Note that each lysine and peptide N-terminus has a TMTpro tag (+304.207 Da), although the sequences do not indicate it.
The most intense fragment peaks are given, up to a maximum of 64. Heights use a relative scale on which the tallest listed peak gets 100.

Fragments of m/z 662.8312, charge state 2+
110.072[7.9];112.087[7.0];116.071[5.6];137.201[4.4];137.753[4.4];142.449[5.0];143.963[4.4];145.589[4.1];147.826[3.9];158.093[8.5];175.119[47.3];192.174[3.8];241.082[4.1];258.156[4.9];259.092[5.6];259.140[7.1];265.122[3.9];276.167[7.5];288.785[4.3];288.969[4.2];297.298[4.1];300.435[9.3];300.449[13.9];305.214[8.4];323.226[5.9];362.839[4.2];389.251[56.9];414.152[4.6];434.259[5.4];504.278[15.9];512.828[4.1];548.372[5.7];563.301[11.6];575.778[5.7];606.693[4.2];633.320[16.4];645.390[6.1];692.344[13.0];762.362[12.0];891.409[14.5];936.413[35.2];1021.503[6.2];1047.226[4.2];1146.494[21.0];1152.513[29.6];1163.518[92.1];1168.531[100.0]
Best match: EEEEN(+0.98)LTR
Conf.: 0.99
Chemical formula: C48[13C]7H90N12[15N]2O23 | Calculated mass: 1323.6479 Da | Precursor error: -0.0 ppm | Explained intensity: 41% | Bonds covered: 7 of 7 | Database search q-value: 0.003 | Measured neutral mass: 1323.648 Da | Order not shown by the fragments: none
Fragment matches:
ion	m/z
imm(R-NH3)	112.087
y1-NH3	158.093
y1	175.119
y2-H2O	258.156
y2-NH3	259.140
y2	276.167
whole tag	305.214
y3	389.251
b1	434.259
y4	504.278
b2	563.301
y5	633.320
b3	692.344
y6	762.362
y7	891.409
b5	936.413

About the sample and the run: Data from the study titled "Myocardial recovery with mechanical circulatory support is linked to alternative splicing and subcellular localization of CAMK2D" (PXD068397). Species: Homo sapiens. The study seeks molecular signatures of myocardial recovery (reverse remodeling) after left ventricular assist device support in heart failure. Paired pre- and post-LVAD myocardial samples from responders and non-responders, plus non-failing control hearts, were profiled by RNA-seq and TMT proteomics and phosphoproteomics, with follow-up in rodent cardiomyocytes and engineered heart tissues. Protease for the digest: trypsin. Instrument: Q Exactive HF-X. Multiply charged fragments may be listed at their singly charged m/z, since the data were charge-deconvoluted.